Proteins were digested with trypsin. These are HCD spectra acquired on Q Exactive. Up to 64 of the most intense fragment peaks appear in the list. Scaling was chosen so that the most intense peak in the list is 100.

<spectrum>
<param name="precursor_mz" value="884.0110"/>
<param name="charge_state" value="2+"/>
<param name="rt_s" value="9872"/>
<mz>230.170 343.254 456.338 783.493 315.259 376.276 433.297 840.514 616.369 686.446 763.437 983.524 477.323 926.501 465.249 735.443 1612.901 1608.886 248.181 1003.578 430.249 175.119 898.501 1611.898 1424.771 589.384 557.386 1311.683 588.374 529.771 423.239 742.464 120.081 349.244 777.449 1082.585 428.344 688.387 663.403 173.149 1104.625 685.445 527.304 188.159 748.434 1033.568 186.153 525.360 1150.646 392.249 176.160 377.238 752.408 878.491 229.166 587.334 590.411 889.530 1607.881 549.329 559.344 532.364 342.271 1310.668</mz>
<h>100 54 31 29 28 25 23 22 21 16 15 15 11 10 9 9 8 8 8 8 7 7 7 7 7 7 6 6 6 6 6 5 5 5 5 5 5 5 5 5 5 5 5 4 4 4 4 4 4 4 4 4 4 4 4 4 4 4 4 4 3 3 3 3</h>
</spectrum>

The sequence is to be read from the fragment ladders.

Neutral mass 1766.007 Da (precursor m/z 884.0110, 2+).

From a start of water plus a proton (19.018), the y ions read from the C-terminal end:
y1 376.276: +357.258 = K(+229.16)
y2 477.323: +101.047 = T
y3 663.403: +186.080 = W
y4 777.449: +114.046 = N
y5 878.491: +101.042 = T
y7 1082.585: +204.094 = a gap that fits F + G (order open)
y9 1311.683: +229.098 = a gap that fits Q + T (order open)
y10 1424.771: +113.088 = L/I
End of the y ladder to MH+: 342.24 = L/I with the terminal +229.16

b series from the N-terminal end, starting value H+ (1.007):
b1 343.254: +342.247 = L/I with the terminal +229.16
b2 456.338: +113.084 = L/I
b3 557.386: +101.048 = T
b4 685.445: +128.059 = Q
b5 742.464: +57.019 = G
b6 889.530: +147.066 = F
b8 1104.625: +215.095 = a gap that fits N + T, or Q + S (order open)
Remaining mass between the last b ion and MH+ - H2O: 644.38 = a gap that this step does not resolve

Spectrum assigned to (tmt)-LLTQGFTNWTK(tmt) (calc. 1766.013 Da). The mass differences alone cannot distinguish L from I.

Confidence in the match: 0.99
Peak labels: 376.276: y1; 477.323: y2; 663.403: y3; 777.449: y4; 878.491: y5; 1082.585: y7; 1311.683: y9; 1424.771: y10; 343.254: b1; 456.338: b2; 557.386: b3; 685.445: b4; 742.464: b5; 889.530: b6; 1104.625: b8; 315.259: a1; 428.344: a2; 120.081: imm F; 230.170: tag ion
Looks chimeric with: (tmt)-ILC(cam)FYGPPGVGK(tmt), 2+, precursor 883.51. Ions: 433.297: y2; 532.364: y3; 589.384: y4; 616.369: b3; 763.437: b4; 783.493: y6; 840.514: y7; 926.501: b5; 983.524: b6; 1003.578: y8; 1150.646: y9; 1310.668: y10